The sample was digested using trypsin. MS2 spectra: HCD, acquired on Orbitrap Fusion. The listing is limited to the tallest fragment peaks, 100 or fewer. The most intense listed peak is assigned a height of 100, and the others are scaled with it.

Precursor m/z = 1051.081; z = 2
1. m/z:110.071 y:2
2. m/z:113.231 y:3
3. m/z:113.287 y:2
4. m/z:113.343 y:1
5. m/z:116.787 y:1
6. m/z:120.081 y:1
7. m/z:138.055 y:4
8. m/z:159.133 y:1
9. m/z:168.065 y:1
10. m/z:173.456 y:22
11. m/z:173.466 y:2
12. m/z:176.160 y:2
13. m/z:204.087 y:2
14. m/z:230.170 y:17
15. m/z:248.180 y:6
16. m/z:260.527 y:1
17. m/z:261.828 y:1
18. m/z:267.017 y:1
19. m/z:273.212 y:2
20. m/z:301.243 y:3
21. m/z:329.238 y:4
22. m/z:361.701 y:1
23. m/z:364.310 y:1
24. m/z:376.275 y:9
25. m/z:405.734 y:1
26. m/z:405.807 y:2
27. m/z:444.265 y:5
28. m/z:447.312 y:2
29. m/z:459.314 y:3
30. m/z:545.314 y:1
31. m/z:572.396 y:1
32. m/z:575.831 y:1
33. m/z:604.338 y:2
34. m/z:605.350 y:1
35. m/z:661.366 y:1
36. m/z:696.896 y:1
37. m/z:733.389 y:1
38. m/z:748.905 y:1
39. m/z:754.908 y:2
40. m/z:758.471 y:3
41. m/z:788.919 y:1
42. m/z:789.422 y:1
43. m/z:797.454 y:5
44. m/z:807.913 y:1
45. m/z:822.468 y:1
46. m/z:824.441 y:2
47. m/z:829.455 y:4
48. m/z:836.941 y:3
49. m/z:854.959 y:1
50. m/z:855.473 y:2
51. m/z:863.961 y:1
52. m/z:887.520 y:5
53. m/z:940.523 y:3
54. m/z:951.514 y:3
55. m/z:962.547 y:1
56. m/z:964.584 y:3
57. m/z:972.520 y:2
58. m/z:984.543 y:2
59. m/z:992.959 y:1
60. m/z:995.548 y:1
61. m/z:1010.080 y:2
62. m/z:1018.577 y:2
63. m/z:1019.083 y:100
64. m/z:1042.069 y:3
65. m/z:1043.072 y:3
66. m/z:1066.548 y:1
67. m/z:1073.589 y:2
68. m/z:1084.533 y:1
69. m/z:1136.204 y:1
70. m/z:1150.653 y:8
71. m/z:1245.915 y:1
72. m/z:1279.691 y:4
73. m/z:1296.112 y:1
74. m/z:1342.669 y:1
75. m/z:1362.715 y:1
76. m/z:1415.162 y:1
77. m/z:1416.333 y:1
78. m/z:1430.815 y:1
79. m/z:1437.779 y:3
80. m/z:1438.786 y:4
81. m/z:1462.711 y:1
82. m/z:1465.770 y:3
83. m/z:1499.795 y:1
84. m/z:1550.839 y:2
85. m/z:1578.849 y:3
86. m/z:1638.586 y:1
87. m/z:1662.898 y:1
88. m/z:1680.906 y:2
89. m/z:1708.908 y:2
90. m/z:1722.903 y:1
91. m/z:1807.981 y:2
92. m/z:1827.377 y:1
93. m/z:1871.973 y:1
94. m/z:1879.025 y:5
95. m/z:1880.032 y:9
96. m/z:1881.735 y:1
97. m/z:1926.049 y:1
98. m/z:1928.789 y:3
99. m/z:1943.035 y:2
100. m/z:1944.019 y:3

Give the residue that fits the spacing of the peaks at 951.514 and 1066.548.
Gap 115.034: aspartate (D), residue mass 115.027.

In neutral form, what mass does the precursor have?
With 1.00728 as the proton mass, (m/z − 1.00728) × 2 = 2100.147 Da.

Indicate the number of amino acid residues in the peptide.
The peptide has 11 residues.

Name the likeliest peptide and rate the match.
(+229.16)-VDYK(+229.16)ADEWLM(+15.99)K(+229.16)
Confidence in the match: 99%

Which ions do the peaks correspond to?
1019.08 prec-CH4SO++, 230.17 cleaved tag, 376.28 y1, 1150.65 b6, 444.27 b2, 887.52 y5-CH4SO, 797.45 y9-CH4SO++, 1279.69 b7, 829.46 y9++, 1438.79 a8 M+1, 329.24 b1, 964.58 b4, 758.47 y4-CH4SO, 301.24 a1, 1578.85 b9, 1042.07 prec-H2O++, 1437.78 a8, 1465.77 b8, 459.31 y2-CH4SO, 951.51 y5, 733.39 b8++, 822.47 y4, 1066.55 y6, 572.40 y3-CH4SO, 575.83 b6++

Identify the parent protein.
Myosin-10 (MYH10, P35580), residues 584 to 594; it is shared, with other genes numbering 1.